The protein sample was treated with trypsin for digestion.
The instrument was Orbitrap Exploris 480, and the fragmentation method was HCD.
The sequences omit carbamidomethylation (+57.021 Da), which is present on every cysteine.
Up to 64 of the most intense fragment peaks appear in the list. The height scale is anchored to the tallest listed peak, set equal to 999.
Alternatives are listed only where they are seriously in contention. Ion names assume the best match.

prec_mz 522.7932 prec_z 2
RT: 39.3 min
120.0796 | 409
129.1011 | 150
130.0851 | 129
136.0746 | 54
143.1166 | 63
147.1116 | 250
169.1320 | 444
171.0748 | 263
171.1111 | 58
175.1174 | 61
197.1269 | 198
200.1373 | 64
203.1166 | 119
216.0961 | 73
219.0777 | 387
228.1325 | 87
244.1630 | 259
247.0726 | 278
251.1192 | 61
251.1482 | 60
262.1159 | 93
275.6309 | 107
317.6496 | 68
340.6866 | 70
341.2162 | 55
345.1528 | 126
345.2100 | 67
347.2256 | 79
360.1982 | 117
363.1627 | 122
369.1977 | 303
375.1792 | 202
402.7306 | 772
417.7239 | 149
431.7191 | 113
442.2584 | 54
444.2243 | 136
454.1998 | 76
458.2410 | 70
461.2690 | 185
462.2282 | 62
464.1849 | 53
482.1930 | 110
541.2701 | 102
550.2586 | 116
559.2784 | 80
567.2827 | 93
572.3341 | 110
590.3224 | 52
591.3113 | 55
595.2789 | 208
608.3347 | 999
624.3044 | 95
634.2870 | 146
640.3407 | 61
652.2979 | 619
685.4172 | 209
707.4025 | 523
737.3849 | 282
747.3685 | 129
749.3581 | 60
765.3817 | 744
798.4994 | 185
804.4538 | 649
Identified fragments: 147.11: y1 +K, 244.16: y2 +P, 345.21: y3 +T, 572.33: y5 +NI, 685.42: y6 +L, 798.50: y7 +L, 247.07: b2 +DM, 129.10: y1-18, 130.09: y1-17, 219.08: a2
Peptide: DMLLNITPK
Posterior probability: 0.99
Other contenders: nothing close
PTMs: none
Calculated mass: 1043.5685 Da
Precursor mass error: +3.2 ppm
Matched intensity: 17%
Cleavages seen: 6 of 8
Observed mass: 1043.572 Da
Likely co-fragmented peptide: GGTEHLGLPVFNTVK, charge 3, m/z 523.62; its peaks: 216.10: b3, 347.23: y3, 461.27: y4, 482.19: b5, 595.28: b6, 608.33: y5, 652.30: b7, 707.40: y6, 765.38: b8, 804.45: y7